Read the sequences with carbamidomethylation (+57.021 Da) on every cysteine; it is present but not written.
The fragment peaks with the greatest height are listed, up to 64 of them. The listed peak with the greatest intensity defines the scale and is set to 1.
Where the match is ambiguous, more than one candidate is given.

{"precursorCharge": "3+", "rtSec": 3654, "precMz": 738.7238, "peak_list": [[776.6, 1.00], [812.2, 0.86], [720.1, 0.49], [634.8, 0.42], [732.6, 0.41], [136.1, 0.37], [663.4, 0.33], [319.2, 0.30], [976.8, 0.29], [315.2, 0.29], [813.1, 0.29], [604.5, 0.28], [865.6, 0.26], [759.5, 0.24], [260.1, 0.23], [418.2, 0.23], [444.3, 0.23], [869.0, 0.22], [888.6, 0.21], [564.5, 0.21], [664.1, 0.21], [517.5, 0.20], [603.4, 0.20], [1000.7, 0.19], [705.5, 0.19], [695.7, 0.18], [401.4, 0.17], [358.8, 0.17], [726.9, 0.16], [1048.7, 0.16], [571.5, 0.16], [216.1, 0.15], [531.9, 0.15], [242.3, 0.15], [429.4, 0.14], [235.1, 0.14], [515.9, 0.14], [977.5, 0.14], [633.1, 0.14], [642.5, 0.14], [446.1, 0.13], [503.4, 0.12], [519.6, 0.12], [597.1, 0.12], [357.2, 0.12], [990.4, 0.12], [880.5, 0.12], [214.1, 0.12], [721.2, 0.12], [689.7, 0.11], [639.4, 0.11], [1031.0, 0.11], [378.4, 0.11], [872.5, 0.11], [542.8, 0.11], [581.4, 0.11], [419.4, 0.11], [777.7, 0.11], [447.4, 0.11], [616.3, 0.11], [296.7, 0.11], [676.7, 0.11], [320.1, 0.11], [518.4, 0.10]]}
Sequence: VYDTLAIIGRPNAAPAADTER (90%)
Modified residues: none
Theoretical neutral mass: 2213.1440 Da
Mass error: +2.5 ppm
Cleavages seen: 7 of 20
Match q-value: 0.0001
Precursor neutral mass: 2213.150 Da
Order not shown by the fragments: V1-Y2, A6-I7, I8-G9, R10-A14, P15-R21
Peak labels: 759.5 (y7) | 634.8 (y12++) | 720.1 (y14++) | 812.2 (y16++) | 869.0 (y17++) | 976.8 (y19++) | 378.4 (b3) | 503.4 (y4-NH3) | 663.4 (b6 or y13++) | 776.6 (y15++ or b7) | 136.1 (Y immonium)

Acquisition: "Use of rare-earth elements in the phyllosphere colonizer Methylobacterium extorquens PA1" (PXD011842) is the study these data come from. Sample: Methylorubrum extorquens PA1. The sample: strain: PA1; material: bacterial cells. Protein cleavage by trypsin. Fragmentation by HCD; spectra measured on Orbitrap Fusion. Fragment masses are of low resolution, good to about 0.5 m/z.